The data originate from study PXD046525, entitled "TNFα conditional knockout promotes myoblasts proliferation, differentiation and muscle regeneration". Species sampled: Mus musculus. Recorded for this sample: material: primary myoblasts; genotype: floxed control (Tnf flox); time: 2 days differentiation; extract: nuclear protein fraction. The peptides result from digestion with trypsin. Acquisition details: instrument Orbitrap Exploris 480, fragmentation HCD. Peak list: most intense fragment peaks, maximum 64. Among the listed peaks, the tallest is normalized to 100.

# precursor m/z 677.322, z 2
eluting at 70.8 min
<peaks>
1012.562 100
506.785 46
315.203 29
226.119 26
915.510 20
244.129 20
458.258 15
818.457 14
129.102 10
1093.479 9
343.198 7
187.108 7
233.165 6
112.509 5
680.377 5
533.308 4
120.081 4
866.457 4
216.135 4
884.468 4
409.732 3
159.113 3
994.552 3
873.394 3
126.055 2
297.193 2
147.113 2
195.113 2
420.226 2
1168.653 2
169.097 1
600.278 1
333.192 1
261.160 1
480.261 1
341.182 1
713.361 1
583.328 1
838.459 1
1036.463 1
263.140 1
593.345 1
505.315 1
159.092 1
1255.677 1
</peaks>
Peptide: FIGYC[+57.0215]IYFDR [high]
Modifications: carbamidomethylation on C5
Bond coverage: 5 of 9
Measured neutral mass: 1352.629 Da
Specificity: one end was not made by the enzyme
Order not shown by the fragments: F1-I2, Y7-R10
Identified fragments:
* 1093.479 = y8
* 233.165 = a2
* 120.081 = F immonium
* 873.394 = y6
* 600.278 = y4
* 261.160 = b2
* 713.361 = y5
* 1036.463 = y7